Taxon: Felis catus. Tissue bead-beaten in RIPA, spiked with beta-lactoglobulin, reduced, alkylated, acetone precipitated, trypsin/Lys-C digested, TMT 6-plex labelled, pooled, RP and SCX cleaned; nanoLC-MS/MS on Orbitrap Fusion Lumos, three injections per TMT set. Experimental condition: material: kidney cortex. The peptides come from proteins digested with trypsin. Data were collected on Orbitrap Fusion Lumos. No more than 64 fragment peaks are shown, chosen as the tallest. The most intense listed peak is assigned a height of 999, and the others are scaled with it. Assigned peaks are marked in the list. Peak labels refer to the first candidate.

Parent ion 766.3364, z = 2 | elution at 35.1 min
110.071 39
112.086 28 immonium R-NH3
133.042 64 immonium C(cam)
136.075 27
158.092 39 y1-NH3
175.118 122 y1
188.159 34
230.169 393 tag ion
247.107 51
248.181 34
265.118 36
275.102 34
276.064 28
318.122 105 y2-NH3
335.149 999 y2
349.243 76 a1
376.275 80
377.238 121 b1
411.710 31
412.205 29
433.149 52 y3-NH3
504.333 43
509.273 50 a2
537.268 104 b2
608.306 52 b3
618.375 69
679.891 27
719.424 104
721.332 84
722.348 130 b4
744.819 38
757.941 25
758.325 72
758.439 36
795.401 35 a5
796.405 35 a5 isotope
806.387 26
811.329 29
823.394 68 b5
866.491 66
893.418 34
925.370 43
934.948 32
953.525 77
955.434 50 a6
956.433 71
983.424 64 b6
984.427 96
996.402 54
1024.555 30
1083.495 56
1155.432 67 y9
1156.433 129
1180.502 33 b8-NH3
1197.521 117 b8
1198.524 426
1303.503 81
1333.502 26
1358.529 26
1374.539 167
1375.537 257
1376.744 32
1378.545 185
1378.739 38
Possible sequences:
* [TMT6plex]-FC[Carbamidomethyl]ANTC[Carbamidomethyl]VDC[Carbamidomethyl]R (confident)
Mods: a TMT 6/10/11-plex tag on the N-terminus, carbamidomethylation on C2, carbamidomethylation on C6 and carbamidomethylation on C9
Precursor error: +0.1 ppm
Cleavages seen: 8 of 9
Stretches of unproven order: V7-D8